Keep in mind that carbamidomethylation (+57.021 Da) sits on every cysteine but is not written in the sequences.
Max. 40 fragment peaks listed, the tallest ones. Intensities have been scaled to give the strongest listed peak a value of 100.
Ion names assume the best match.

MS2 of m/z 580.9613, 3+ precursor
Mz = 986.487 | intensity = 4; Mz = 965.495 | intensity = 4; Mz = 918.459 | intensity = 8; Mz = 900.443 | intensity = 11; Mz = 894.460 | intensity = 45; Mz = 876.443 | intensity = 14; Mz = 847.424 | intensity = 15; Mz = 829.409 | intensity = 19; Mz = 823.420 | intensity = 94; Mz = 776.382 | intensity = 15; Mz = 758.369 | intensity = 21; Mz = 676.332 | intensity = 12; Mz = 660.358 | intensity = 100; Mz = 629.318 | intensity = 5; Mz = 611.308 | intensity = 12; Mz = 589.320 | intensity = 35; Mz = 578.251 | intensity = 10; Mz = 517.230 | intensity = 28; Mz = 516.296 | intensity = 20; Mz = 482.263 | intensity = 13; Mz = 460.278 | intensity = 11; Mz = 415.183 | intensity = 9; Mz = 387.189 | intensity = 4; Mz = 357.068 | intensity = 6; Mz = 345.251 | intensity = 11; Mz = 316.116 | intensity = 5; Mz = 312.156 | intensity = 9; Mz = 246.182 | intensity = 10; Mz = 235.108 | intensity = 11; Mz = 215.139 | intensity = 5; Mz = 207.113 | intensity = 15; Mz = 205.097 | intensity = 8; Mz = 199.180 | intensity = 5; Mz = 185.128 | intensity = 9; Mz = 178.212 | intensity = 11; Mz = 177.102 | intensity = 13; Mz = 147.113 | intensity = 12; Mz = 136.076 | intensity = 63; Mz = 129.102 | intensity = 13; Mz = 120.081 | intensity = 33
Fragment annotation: 120.08 is F immonium | 129.10 is y1-H2O | 136.08 is Y immonium | 147.11 is y1 | 207.11 is internal AY-CO | 215.14 is a2 | 235.11 is internal AY | 246.18 is y2 | 316.12 is internal AED | 345.25 is y3 | 387.19 is internal KEE | 415.18 is internal AEDV | 460.28 is y4 | 482.26 is b4-H2O | 589.32 is y5 | 611.31 is b5-H2O | 629.32 is b5 | 660.36 is y6 | 758.37 is b6-H2O | 776.38 is b6 | 823.42 is y7 | 829.41 is b7-H2O | 847.42 is b7 | 876.44 is y8-H2O | 894.46 is y8 | 900.44 is b8-H2O | 918.46 is b8 | 965.50 is y9
First choice: ELKEEFAAYAEDVVK, probability 99%
Mods: none
Molecular formula: C79H121N17O27
Calculated monoisotopic mass: 1739.8618 Da
Error: +0.2 ppm
Intensity explained: 82%
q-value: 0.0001

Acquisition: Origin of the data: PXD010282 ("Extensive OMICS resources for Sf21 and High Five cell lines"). The study's record names Spodoptera frugiperda and Trichoplusia ni. Proteolysis was carried out with trypsin. Fragments with a clear isotope pattern were recalculated as singly charged ions.